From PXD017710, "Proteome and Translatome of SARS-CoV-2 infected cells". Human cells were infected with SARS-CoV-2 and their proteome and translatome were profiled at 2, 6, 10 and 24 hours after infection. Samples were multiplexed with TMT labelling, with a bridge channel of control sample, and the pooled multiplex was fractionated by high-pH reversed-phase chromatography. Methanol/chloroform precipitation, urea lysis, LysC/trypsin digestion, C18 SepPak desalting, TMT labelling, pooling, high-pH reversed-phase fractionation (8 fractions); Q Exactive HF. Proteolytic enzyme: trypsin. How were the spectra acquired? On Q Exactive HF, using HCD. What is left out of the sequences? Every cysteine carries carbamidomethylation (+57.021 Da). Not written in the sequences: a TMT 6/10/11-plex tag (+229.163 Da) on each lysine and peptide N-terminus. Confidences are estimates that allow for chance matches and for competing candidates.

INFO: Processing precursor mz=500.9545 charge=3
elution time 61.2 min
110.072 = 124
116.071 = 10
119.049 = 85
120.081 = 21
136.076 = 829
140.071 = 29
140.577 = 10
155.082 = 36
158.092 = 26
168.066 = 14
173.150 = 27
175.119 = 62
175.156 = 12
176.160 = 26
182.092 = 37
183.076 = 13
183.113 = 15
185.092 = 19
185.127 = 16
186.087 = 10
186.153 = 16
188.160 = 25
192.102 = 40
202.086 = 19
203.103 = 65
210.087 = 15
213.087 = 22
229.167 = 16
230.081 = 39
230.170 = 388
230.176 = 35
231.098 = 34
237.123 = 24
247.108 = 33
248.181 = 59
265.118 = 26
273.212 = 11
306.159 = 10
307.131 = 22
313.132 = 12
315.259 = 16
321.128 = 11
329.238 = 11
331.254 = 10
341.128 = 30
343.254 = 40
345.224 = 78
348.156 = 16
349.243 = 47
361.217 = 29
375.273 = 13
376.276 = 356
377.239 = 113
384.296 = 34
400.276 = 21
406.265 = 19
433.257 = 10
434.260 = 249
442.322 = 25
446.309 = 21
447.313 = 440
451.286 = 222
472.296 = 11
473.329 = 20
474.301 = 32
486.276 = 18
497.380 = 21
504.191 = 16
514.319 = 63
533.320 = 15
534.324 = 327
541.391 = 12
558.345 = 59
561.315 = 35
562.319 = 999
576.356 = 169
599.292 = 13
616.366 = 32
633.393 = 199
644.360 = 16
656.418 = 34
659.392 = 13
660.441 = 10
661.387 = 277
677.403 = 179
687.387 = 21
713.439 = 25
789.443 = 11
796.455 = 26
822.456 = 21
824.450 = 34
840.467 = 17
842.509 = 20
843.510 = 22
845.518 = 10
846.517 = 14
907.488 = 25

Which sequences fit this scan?
FGQVYTEAK, 0.99

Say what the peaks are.
562.319 [b3] | 136.076 [Imm-Y] | 447.313 [y2] | 230.170 [cleaved tag] | 376.276 [y1] | 534.324 [a3] | 661.387 [b4] | 434.260 [b2] | 633.393 [a4] | 677.403 [y4] | 576.356 [y3] | 377.239 [b1] | 203.103 [int TE-CO] | 558.345 [y3-H2O] | 349.243 [a1] | 231.098 [int TE] | 824.450 [b5] | 247.108 [int YT-H2O] | 796.455 [a5] | 158.092 [int GQ-CO] | 265.118 [int YT] | 907.488 [b6-H2O] | 237.123 [int YT-CO] | 213.087 [int TE-H2O] | 822.456 [y5-H2O] | 120.081 [Imm-F] | 406.265 [a2] | 840.467 [y5] | 644.360 [b4-NH3] | 659.392 [y4-H2O] | 186.087 [int GQ]

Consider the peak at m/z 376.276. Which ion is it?
The m/z 376.276 peak is y1, meaning the last residue (K), charge 1+.

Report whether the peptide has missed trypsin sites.
The peptide contains none.

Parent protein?
Dolichyl-diphosphooligosaccharide--protein glycosyltransferase subunit STT3A (STT3A, P46977), residues 647 to 655.